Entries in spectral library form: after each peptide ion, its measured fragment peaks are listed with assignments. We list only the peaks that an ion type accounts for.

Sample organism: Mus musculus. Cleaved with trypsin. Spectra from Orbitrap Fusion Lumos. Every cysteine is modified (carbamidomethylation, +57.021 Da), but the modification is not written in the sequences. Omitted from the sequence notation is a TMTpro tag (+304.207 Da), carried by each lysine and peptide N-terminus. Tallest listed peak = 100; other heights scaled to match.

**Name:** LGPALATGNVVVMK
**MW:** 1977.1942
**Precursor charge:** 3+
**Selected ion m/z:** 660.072
{172.071, 3%}(int GN) {173.092, 3%}(int AT) {271.140, 3%}(int GNV) {273.119, 10%}(int TGN) {305.214, 7%}(cleaved tag)
{344.155, 5%}(int ATGN) {372.187, 4%}(int TGNV) {418.298, 16%}(b1) {451.319, 50%}(y1) {475.319, 18%}(b2)
{572.372, 9%}(b3) {582.360, 51%}(y2) {615.414, 8%}(a4) {643.409, 100%}(b4) {681.428, 46%}(y3)
{728.498, 8%}(a5) {756.493, 85%}(b5) {780.496, 33%}(y4) {827.530, 58%}(b6) {910.567, 14%}(b7-H2O)
{928.577, 16%}(b7) {967.588, 17%}(b8-H2O) {985.598, 8%}(b8) {1081.630, 10%}(b9-H2O) {1099.640, 20%}(b9)
{1198.710, 26%}(b10)
Assignment confidence: confident, 99%